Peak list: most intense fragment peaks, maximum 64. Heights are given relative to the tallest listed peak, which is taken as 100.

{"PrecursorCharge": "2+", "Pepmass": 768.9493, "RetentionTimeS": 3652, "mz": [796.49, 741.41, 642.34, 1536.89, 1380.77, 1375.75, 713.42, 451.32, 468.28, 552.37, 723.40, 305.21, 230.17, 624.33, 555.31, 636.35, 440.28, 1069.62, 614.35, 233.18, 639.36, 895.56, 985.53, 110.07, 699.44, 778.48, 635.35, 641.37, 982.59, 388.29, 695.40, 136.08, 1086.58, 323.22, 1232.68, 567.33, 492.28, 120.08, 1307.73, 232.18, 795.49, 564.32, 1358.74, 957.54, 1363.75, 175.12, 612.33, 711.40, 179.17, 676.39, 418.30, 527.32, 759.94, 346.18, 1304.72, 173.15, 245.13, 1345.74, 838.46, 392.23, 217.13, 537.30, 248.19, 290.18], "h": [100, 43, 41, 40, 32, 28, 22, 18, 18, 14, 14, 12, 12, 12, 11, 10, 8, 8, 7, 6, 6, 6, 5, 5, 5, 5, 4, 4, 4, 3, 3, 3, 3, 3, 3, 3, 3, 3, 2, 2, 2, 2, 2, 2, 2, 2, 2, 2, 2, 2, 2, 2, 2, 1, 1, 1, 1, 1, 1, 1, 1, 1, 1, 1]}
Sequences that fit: {"[TMTpro]-YSSVPFTK[TMTpro]": "99%"}
Theoretical neutral mass: 1535.8845 Da; Precursor mass error: -0.3 ppm; Intensity explained: 73%; Bond coverage: 7 of 7; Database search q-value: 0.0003; Taxon: Rattus norvegicus; Order not shown by the fragments: none
Explained peaks: 120.08 imm(F), 136.08 imm(Y), 217.13 internal-PF-CO, 245.13 internal-PF, 305.21 whole tag, 346.18 internal-PFT, 440.28 a1, 451.32 y1, 468.28 b1, 527.32 a2, 537.30 b2-H2O, 552.37 y2, 555.31 b2, 614.35 a3, 624.33 b3-H2O, 642.34 b3, 699.44 y3, 713.42 a4, 723.40 b4-H2O, 741.41 b4, 759.94 prec-H2O++, 778.48 y4-H2O, 796.49 y4, 838.46 b5, 895.56 y5, 957.54 a6, 982.59 y6, 985.53 b6, 1069.62 y7, 1086.58 b7, 1536.89 prec

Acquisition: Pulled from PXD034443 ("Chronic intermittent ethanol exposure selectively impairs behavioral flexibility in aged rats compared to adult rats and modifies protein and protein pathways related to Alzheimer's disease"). Sample: Rattus norvegicus. The sample: material: hippocampus; time: young adult (8 weeks old at start); tmt mix: ethanol gavage and water gavage rats; fraction: 15. Peptides were produced with trypsin as the protease. The data come from Q Exactive HF.